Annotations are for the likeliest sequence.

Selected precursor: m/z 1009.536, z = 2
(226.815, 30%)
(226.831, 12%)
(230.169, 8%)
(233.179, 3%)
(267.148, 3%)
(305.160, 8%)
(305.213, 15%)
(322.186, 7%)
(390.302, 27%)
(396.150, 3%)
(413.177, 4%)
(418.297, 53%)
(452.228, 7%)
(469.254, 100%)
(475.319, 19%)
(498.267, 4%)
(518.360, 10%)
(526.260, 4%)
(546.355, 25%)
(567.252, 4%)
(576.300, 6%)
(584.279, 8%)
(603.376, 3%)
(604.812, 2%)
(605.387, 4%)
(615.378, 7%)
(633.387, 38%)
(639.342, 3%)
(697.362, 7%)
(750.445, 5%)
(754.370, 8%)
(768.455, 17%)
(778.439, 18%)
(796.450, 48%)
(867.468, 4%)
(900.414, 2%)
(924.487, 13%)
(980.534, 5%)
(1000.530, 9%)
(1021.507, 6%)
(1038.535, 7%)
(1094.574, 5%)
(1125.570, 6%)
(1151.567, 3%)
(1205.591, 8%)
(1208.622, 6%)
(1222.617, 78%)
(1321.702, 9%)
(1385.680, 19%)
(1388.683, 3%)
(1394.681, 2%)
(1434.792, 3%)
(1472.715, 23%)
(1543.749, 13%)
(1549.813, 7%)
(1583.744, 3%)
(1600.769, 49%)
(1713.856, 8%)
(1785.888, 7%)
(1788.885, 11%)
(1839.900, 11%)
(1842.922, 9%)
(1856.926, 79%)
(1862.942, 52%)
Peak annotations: y3 at 469.254, y11 at 1222.617, b1 at 418.297, y15 at 1600.769, b5 at 796.450, b4 at 633.387, a1 at 390.302, b3 at 546.355, y13 at 1472.715, y12 at 1385.680, b2 at 475.319, b5-18 at 778.439, a5 at 768.455, cleaved tag at 305.213, y8 at 924.487, y14 at 1543.749, a3 at 518.360, p-18^2+ at 1000.530, b11 at 1321.702, y2-17 at 305.160, y11-17 at 1205.591, y4 at 584.279, y9 at 1038.535, b4-18 at 615.378, y5 at 697.362, y2 at 322.186, y3-17 at 452.228, b13 at 1549.813, b10 at 1208.622, y10 at 1125.570, y9-17 at 1021.507, b8 at 1094.574, b7 at 980.534, PSNGG internal at 413.177, y4-17 at 567.252, y7 at 867.468, PSNGGI internal at 526.260, b12 at 1434.792, y15-17 at 1583.744
Peptide matches:
- (+304.21)-LGASYPSNGGIIDFFR (99%)
Mods: a TMTpro tag on the N-terminus
Chemical formula: C87[13C]7H141N21[15N]2O26
Monoisotopic mass: 2017.0594 Da
Bond coverage: 14 of 15
Neutral mass: 2017.057 Da
Stretches of unproven order: F15-R16

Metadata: Digestion of the proteins employed trypsin. Instrument | Orbitrap Fusion Lumos.